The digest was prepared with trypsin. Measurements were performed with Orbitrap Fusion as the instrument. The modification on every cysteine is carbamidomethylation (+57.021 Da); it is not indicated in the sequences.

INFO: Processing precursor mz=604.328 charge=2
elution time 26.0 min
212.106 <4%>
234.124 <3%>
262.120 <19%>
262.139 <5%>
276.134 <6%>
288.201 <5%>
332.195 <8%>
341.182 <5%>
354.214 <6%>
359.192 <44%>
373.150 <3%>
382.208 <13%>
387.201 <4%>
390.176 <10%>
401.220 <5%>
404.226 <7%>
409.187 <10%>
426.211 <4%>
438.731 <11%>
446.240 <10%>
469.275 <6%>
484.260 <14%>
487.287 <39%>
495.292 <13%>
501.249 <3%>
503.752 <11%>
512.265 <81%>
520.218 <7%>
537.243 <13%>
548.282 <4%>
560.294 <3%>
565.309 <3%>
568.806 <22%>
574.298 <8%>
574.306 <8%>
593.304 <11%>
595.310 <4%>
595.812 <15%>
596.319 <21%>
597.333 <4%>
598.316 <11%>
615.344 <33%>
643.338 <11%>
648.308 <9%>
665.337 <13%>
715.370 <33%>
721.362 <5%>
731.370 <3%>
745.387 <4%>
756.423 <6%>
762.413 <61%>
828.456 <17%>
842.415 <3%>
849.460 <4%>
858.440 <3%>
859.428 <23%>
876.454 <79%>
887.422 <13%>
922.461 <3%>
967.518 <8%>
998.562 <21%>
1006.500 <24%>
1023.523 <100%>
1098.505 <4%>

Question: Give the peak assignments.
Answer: 234.124 -> internal FN-CO, 262.120 -> internal FN, 262.139 -> y(2), 276.134 -> internal FQ, 332.195 -> b(3), 341.182 -> y(3)-H2O, 354.214 -> internal QKP, 359.192 -> y(3), 390.176 -> internal NFQ, 404.226 -> internal FQK, 409.187 -> internal FNF, 438.731 -> y(7)++, 446.240 -> b(4), 469.275 -> y(4)-H2O, 487.287 -> y(4), 503.752 -> y(8)-NH3++, 512.265 -> y(8)++, 537.243 -> internal FNFQ, 560.294 -> y(9)-NH3++, 565.309 -> a(5), 568.806 -> y(9)++, 593.304 -> b(5), 595.812 -> p-NH3++, 596.319 -> p-NH3++ 13C, 597.333 -> y(5)-H2O, 598.316 -> y(5)-NH3, 615.344 -> y(5), 721.362 -> b(6), 745.387 -> y(6)-NH3, 762.413 -> y(6), 849.460 -> b(7), 858.440 -> y(7)-H2O, 859.428 -> y(7)-NH3, 876.454 -> y(7), 1006.500 -> y(8)-NH3, 1023.523 -> y(8)

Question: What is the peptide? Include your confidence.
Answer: AIFNFQKPDK (prob. 99%)

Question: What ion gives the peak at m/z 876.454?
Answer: That peak, m/z 876.454, is y(7): the last 7 residues (NFQKPDK), charge 1+.